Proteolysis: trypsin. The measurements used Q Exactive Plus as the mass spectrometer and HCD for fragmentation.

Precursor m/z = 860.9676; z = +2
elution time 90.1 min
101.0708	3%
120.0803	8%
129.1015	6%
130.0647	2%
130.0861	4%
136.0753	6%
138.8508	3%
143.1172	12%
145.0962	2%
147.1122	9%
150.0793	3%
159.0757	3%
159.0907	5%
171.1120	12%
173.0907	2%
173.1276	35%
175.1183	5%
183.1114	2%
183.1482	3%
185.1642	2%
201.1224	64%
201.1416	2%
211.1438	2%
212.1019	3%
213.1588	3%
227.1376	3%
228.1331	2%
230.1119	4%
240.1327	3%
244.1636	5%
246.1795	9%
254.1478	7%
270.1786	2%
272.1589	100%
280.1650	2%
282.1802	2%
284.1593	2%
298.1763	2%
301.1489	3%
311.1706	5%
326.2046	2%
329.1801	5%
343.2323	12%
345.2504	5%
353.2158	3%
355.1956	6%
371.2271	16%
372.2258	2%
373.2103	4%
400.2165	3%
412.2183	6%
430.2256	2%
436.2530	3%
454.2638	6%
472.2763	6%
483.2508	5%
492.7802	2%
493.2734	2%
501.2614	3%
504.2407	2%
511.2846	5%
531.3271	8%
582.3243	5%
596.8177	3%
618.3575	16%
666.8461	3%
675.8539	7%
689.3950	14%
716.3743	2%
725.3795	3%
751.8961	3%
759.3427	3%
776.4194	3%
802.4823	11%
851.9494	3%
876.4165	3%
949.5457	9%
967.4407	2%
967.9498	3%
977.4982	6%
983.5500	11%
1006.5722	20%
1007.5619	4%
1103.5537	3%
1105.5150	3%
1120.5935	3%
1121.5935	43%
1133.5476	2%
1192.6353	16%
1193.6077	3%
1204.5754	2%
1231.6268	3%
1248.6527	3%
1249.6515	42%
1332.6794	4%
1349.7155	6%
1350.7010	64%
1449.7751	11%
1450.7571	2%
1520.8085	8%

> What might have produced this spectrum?
* TVAVTGAN(+0.98)GFLASWVVK (99%)

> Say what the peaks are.
y1+ 147.1122 | y2+ 246.1795 | y3+ 345.2504 | y4+ 531.3271 | y5+ 618.3575 | y6+ 689.3950 | y7+ 802.4823 | y8+ 949.5457 | y9+ 1006.5722 | y10+ 1121.5935 | y11+ 1192.6353 | y11++ 596.8177 | y12+ 1249.6515 | y13+ 1350.7010 | y13++ 675.8539 | y14+ 1449.7751 | y14++ 725.3795 | y15+ 1520.8085 | b2+ 201.1224 | b3+ 272.1589 | b4+ 371.2271 | b5+ 472.2763 | y1-H2O+ 129.1015 | y1-NH3+ 130.0861 | y13-H2O+ 1332.6794 | y13-H2O++ 666.8461 | y14-H2O++ 716.3743 | y15-H2O++ 751.8961 | b2-H2O+ 183.1114 | b3-H2O+ 254.1478 | b4-H2O+ 353.2158 | b5-H2O+ 454.2638 | b6-H2O+ 511.2846 | b7-H2O+ 582.3243 | a2+ 173.1276 | a3+ 244.1636 | a4+ 343.2323 | precursor-H2O++ 851.9494 | int VA-CO 143.1172 | int TG 159.0757 | int VA 171.1120 | int TGA-H2O 212.1019 | int TGA 230.1119 | int VAV 270.1786 | int AVTG 329.1801 | Imm-F 120.0803 | Imm-W 159.0907

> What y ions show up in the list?
y1, y2, y3, y4, y5, y6, y7, y8, y9, y10, y11, y12, y13, y14 and y15.

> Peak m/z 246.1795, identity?
m/z 246.1795 = y2+; the last 2 residues (VK), charge 1+.

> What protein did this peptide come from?
NAD-dependent epimerase/dehydratase domain-containing protein (AXG93_2772s1030, A0A176WGH7), residues 5 to 21.